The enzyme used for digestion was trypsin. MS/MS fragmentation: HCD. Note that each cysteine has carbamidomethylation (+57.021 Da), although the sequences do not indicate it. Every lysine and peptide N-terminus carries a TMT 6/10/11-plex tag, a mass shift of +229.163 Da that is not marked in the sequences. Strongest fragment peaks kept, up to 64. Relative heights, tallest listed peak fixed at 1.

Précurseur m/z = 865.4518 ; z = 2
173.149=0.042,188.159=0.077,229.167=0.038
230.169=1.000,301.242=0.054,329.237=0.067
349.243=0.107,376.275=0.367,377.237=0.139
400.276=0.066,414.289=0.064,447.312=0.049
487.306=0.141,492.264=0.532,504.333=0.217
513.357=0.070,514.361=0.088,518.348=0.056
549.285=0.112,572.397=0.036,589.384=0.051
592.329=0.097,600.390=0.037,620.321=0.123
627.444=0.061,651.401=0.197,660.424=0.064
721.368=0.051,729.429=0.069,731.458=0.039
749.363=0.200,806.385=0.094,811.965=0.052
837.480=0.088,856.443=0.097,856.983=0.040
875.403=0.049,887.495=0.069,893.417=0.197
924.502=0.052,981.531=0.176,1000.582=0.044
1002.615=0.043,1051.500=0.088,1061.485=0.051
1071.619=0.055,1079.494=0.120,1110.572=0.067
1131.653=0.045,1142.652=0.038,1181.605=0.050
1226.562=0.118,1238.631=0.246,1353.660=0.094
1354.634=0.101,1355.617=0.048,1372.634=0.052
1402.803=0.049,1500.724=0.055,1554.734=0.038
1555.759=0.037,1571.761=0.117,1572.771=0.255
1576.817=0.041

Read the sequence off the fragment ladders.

Precursor (2+) at m/z 865.4518: neutral mass 1728.889 Da.

y series, C-terminal end first, starting from the mass of water plus a proton (19.018):
y1 376.275: +357.257 = K(+229.16)
y2 504.333: +128.058 = Q
y3 651.401: +147.068 = F
y4 837.480: +186.079 = W
y5 924.502: +87.022 = S
y6 981.531: +57.029 = G
y7 1110.572: +129.041 = E
y8 1181.605: +71.033 = A
y9 1238.631: +57.026 = G
y10 1353.660: +115.029 = D
How far from the last y ion to MH+? 376.24 = F with the terminal +229.16

In the b series, reading runs from the N-terminus and begins at a proton (1.007):
b1 377.237: +376.230 = F with the terminal +229.16
b2 492.264: +115.027 = D
b3 549.285: +57.021 = G
b4 620.321: +71.036 = A
b5 749.363: +129.042 = E
b6 806.385: +57.022 = G
b7 893.417: +87.032 = S
b8 1079.494: +186.077 = W
b9 1226.562: +147.068 = F
MH+ - H2O - last b ion: 485.32 = a gap that could be K(+229.16) + Q

The match is FDGAEGSWFQK (calculated mass 1728.888 Da).

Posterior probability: 99%
Fragment ions: 376.275 = y1 | 504.333 = y2 | 651.401 = y3 | 837.480 = y4 | 924.502 = y5 | 981.531 = y6 | 1110.572 = y7 | 1181.605 = y8 | 1238.631 = y9 | 1353.660 = y10 | 377.237 = b1 | 492.264 = b2 | 549.285 = b3 | 620.321 = b4 | 749.363 = b5 | 806.385 = b6 | 893.417 = b7 | 1079.494 = b8 | 1226.562 = b9 | 487.306 = y2-NH3 | 875.403 = b7-H2O | 1061.485 = b8-H2O | 349.243 = a1 | 592.329 = a4 | 721.368 = a5 | 1051.500 = a8 | 856.443 = precursor-H2O++ | 230.169 = intact tag